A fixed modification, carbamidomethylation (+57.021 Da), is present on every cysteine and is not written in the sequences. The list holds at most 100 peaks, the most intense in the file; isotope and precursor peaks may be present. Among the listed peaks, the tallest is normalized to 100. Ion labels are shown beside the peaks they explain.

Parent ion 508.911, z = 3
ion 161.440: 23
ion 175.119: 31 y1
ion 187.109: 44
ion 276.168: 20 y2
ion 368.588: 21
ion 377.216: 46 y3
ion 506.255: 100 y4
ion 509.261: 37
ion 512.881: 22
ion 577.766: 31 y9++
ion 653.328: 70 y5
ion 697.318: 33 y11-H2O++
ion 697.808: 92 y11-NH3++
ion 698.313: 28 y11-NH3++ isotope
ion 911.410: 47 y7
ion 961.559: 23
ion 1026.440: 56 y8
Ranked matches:
1. LQEKDEEFETTR, 50%
2. IQEKDEEFETTR, 50%
Neutral mass: 1523.711 Da

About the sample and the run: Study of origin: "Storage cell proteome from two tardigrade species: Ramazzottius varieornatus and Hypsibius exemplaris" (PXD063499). Species in the dataset: Ramazzottius varieornatus and Hypsibius exemplaris. Sample details: material: storage cells; treatment: starved 48 h. Proteins were digested with trypsin. Instrument and fragmentation method: Orbitrap Exploris 480, HCD.